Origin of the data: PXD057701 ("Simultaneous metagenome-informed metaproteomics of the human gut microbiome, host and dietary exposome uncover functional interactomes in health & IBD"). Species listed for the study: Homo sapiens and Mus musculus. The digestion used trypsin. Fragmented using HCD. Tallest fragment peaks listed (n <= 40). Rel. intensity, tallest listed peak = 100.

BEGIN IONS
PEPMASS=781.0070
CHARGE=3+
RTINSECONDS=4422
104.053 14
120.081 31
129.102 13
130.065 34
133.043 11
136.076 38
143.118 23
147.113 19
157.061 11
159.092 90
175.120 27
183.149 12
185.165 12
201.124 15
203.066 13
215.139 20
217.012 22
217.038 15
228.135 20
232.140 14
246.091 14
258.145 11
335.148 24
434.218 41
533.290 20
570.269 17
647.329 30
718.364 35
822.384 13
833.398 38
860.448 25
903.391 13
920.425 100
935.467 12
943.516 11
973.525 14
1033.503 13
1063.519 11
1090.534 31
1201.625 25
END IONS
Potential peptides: {"GSWGTVC[Carbamidomethyl]DDSWGISDANVVC[Carbamidomethyl]R": "very high, 99%"}
Mods: carbamidomethylation on C7 and carbamidomethylation on C20
Chemical formula: C97H145N29O35S2
Calculated monoisotopic mass: 2339.9899 Da
Explained intensity: 56%
Backbone bonds with an ion: 10 of 20
Peak identities: 133.043 -> imm. C(cam), 159.092 -> imm. W, 175.120 -> y1+, 201.124 -> int(TV), 203.066 -> int(DS), 258.145 -> int(GTV), 335.148 -> y2+, 434.218 -> y3+, 533.290 -> y4+, 570.269 -> b6-H2O+, 647.329 -> y5+, 718.364 -> y6+, 833.398 -> y7+, 903.391 -> y8-NH3+, 920.425 -> y8+, 1033.503 -> y9+, 1090.534 -> y10+